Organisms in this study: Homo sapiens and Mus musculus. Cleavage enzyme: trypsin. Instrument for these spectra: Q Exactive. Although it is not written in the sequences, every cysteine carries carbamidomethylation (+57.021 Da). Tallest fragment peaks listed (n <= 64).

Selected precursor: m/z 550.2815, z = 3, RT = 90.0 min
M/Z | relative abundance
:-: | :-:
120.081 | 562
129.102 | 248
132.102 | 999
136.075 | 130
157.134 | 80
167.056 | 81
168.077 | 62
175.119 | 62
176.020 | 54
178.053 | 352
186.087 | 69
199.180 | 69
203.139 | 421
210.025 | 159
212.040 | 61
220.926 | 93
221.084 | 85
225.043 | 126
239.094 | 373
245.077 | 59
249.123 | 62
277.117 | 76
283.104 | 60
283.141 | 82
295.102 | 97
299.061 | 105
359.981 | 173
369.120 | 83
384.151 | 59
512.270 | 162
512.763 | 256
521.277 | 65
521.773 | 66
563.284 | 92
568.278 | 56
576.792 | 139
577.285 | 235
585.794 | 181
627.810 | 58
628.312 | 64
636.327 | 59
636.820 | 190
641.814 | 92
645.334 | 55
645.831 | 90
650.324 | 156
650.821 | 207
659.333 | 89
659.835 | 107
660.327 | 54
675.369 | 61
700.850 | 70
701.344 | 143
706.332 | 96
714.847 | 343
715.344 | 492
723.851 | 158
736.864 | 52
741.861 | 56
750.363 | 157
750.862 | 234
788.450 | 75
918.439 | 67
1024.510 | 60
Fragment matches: 132.10 y1 +L, 203.14 y2 +A, 186.09 b2 +QG, 521.28 b9(2+), 585.79 b10(2+) +E, 659.33 b11(2+) +F, 723.85 b12(2+) +E, 168.08 b2-H2O, 283.10 b3-NH3, 384.15 b4-NH3, 1024.51 b9-NH3, 512.27 b9-H2O(2+), 512.76 b9-NH3(2+), 576.79 b10-H2O(2+), 577.29 b10-NH3(2+), 650.32 b11-H2O(2+), 650.82 b11-NH3(2+), 714.85 b12-H2O(2+), 715.34 b12-NH3(2+), 750.36 b13-H2O(2+), 750.86 b13-NH3(2+), 245.08 int. DE, 249.12 int. EF-CO, 277.12 int. EF, 120.08 imm. F, 659.84 b11(2+) iso1
Leading candidate: QGNTKQRIDEFEAL (confidence 0.99)
Mods: none
Elemental formula: C70H113N21O25
Calculated monoisotopic mass: 1647.8216 Da
Precursor error: +0.6 ppm
Explained intensity: 58%
Bonds covered: 6 of 13
Order not shown by the fragments: Q1-G2, N3-D9